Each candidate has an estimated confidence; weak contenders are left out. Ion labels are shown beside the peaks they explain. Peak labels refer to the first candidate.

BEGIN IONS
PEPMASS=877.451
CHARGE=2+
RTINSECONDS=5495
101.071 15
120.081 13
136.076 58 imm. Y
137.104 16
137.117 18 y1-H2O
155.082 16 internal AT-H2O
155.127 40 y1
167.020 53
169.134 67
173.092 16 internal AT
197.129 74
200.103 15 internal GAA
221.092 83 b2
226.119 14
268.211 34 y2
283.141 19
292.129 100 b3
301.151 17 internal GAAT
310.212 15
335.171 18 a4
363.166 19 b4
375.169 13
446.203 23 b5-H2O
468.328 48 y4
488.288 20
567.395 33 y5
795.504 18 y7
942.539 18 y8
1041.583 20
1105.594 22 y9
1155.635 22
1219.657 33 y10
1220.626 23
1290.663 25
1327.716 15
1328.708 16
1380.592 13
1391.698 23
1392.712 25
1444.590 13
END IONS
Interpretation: YGAATANYM[Oxidation]EVVSLLK[Label:13C(6)15N(2)]
Chance of being right: 0.99
Modifications: oxidation on M9 and a heavy SILAC label on K16 | Elemental formula: C72[13C]6H124N16[15N]2O25S | Theoretical neutral mass: 1752.8848 Da | Intensity explained: 55% | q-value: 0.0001 | Protein: Glycerol-3-phosphate dehydrogenase, mitochondrial (GPD2, P43304) | Residues: 239-254 | Organism: Homo sapiens

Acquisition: organism=Homo sapiens. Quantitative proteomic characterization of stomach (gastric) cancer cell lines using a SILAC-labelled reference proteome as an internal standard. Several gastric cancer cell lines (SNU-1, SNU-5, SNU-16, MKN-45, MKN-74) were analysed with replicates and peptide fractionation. Gastric cancer cell lysates mixed with a heavy SILAC-labelled reference proteome, digested, peptides fractionated, and fractions analysed by LC-MS/MS on a Q Exactive. Conditions of this sample: strain: SNU-1; material: cells; health: stomach cancer; fraction: fraction 7. The sample was digested using trypsin. Fragmentation: HCD; instrument: Q Exactive.